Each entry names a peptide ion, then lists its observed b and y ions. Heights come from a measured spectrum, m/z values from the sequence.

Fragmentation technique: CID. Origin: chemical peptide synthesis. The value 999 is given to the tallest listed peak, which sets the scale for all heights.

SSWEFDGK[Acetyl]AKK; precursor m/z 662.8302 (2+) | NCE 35
275.21	40	y2
346.24	60	y3
361.15	60	b3
418.24	30	y7++
482.76	40	y8++
490.19	160	b4
516.35	40	y4
573.37	999	y5
575.80	959	y9++
619.31	270	y10++
637.26	50	b5
688.40	410	y6
752.29	190	b6
835.47	999	y7
964.51	529	y8
979.42	40	b8
1050.45	60	b9
1150.59	90	y9
1178.55	40	b10

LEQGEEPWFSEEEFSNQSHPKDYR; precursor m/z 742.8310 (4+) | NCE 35
243.13	110	b2
338.18	360	y2
339.68	80	y5++
371.19	70	b3
408.21	40	y6++
411.20	20	y10+++
428.21	40	b4
451.73	30	y7++
453.21	20	y3
460.22	10	y11+++
503.24	10	y12+++
515.76	10	y8++
546.25	30	y13+++
557.26	100	b5
572.78	100	y9++
581.30	10	y4
589.26	20	y14+++
616.29	270	y10++
618.27	140	y15+++
667.30	140	y16+++
678.36	999	y5
686.30	180	b6
689.83	430	y11++
729.32	60	y17+++
754.35	190	y12++
761.67	859	y18+++
783.35	30	b7
804.69	190	y19+++
815.42	30	y6
818.87	400	y13++
847.70	80	y20+++
866.71	609	y21+++
877.71	410	b22+++
883.39	200	y14++
902.45	10	y7
909.40	869	y22+++
926.91	569	y15++
952.41	40	y23+++
969.43	130	b8
1000.44	240	y16++
1030.51	20	y8
1093.48	60	y17++
1116.50	90	b9
1142.01	240	y18++
1144.55	30	y9
1203.53	20	b10
1206.53	50	y19++
1299.56	20	y21++
1332.57	10	b11

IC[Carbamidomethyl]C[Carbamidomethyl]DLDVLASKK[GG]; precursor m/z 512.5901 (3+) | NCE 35
238.65	10	y3++
261.16	110	y1
274.12	70	b2
330.71	250	y5++
380.24	80	y6++
389.25	130	y2
434.15	40	b3
437.75	40	y7++
476.28	549	y3
494.30	490	y8++
547.32	999	y4
549.18	80	b4
631.82	80	y10++
638.31	90	b11++
660.40	480	y5
662.26	150	b5
711.84	180	y11++
759.47	50	y6
777.29	390	b6
876.36	619	b7
989.44	20	b8

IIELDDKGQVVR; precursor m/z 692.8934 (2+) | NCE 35
227.18	120	b2
274.19	40	y2
343.72	40	y6++
356.22	200	b3
373.26	70	y3
401.23	100	y7++
458.75	40	y8++
469.30	50	b4
501.31	80	y4
506.77	20	b9++
515.29	430	y9++
558.34	549	y5
579.81	999	y10++
584.33	90	b5
636.35	360	y11++
686.43	519	y6
699.36	40	b6
801.46	450	y7
827.45	60	b7
884.47	30	b8
916.48	589	y8
1012.53	80	b9
1029.57	400	y9
1111.60	50	b10
1158.61	490	y10
1210.67	110	b11
1271.70	10	y11

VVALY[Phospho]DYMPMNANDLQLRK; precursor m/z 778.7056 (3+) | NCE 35
270.18	31	b3
383.27	15	b4
536.30	31	y9++
626.29	31	b5
650.35	184	y11++
657.44	15	y5
715.87	138	y12++
741.32	46	b6
797.40	92	y13++
854.91	169	y14++
976.43	477	y15++
1032.97	430	y16++
1035.43	31	b8
1068.49	999	y17++
1118.02	15	y18++
1299.68	15	y11

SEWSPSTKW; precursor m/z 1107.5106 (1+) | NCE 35
333.19	40	y2
403.16	30	b3
434.24	40	y3
490.19	100	b4
521.27	20	y4
587.25	40	b5
618.32	999	y5
674.28	40	b6
705.36	300	y6
775.33	200	b7
891.44	529	y7
903.42	190	b8
1020.48	20	y8

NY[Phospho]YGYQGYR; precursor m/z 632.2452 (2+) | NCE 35
338.18	30	y2
358.08	509	b2
395.20	220	y3
521.14	220	b3
523.26	160	y4
575.22	50	y8++
578.16	50	b4
686.33	90	y5
741.23	90	b5
743.35	410	y6
869.29	100	b6
906.41	999	y7
926.31	20	b7
1089.37	40	b8
1149.44	20	y8